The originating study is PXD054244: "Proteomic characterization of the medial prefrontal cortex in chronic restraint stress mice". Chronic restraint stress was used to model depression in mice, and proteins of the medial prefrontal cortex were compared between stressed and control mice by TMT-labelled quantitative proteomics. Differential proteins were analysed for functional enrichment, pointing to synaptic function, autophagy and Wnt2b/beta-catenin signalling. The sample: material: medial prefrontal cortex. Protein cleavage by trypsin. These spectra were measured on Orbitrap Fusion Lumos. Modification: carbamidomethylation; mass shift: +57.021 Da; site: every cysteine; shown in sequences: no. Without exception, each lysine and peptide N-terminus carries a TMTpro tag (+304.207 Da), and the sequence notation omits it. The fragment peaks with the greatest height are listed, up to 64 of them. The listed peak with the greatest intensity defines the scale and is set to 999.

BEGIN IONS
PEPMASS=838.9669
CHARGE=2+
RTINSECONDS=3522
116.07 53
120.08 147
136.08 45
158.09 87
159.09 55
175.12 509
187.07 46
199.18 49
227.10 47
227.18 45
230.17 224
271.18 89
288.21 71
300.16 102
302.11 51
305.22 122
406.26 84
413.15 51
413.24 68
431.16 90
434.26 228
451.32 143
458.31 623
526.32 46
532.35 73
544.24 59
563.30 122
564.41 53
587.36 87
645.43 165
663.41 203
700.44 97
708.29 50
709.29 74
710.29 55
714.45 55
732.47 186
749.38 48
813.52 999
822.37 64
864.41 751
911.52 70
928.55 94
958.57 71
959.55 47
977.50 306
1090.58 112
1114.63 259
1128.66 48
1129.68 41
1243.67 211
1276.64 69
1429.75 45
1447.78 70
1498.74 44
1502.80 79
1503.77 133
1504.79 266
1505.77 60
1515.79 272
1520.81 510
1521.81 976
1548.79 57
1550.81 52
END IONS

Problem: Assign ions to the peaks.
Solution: 158.09 = y1-NH3; 159.09 = Imm-W; 175.12 = y1; 187.07 = int(EG); 199.18 = int(II-CO); 227.18 = int(II); 271.18 = y2-NH3; 288.21 = y2; 300.16 = int(IEG); 302.11 = int(WD); 305.22 = whole tag; 406.26 = a1; 413.15 = int(EWD-H2O); 413.24 = int(IIEG); 431.16 = int(EWD); 434.26 = b1; 458.31 = y4; 544.24 = int(EWDI); 563.30 = b2; 587.36 = y5; 700.44 = y6; 749.38 = b3; 813.52 = y7; 864.41 = b4; 911.52 = y8-NH3; 928.55 = y8; 977.50 = b5; 1090.58 = b6; 1114.63 = y9; 1243.67 = y10; 1276.64 = b8; 1502.80 = b10

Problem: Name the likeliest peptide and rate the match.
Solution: EEWDIIEGLIR (confident, 99%)